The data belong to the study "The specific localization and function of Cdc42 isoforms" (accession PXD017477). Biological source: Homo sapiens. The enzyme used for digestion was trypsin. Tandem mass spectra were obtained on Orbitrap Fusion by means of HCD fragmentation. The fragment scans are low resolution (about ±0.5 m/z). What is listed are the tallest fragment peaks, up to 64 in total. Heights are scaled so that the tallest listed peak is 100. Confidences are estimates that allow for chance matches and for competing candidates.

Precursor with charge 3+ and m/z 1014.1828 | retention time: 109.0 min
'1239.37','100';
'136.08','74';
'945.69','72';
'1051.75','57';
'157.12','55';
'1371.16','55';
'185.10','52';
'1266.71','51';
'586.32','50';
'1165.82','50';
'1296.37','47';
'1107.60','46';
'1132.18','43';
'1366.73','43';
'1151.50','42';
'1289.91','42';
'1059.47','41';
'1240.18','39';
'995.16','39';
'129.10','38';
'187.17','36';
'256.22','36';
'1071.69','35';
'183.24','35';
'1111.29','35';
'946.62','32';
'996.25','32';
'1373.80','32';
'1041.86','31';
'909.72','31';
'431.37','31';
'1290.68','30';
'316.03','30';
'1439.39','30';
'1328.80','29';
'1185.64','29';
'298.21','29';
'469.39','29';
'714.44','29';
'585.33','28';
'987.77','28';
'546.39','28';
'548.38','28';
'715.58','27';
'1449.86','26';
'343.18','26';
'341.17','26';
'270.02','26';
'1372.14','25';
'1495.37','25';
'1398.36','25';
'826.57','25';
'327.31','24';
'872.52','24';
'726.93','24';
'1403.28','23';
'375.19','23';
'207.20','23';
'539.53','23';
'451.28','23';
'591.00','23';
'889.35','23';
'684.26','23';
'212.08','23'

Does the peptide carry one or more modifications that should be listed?
None.

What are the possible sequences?
YADTLFDILVAGSMLAPGGTRIDDGDKTK
ID confidence: confident

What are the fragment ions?
y5 = 548.38 | y19++ = 945.69 | y20++ = 995.16 | y21++ = 1051.75 | y23++ = 1165.82 | y24++ = 1239.37 | y28++ = 1439.39 | b4 = 451.28 | b10 = 1151.50 | b13 = 1366.73 | b22++ = 1132.18 | y1-H2O = 129.10 | y17-H2O++ = 872.52 | b5-H2O = 546.39 | a2 = 207.20 | y24+++ or b7 = 826.57 | b18-H2O++ or y18++ = 909.72 | imm(Y) = 136.08

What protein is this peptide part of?
eIF5-mimic protein 1 (BZW2, Q9Y6E2), residues 64 to 92.

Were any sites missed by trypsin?
Yes; the enzyme missed 2, after R21 and K27.

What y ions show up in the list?
y5, y19, y20, y21, y23, y24 and y28.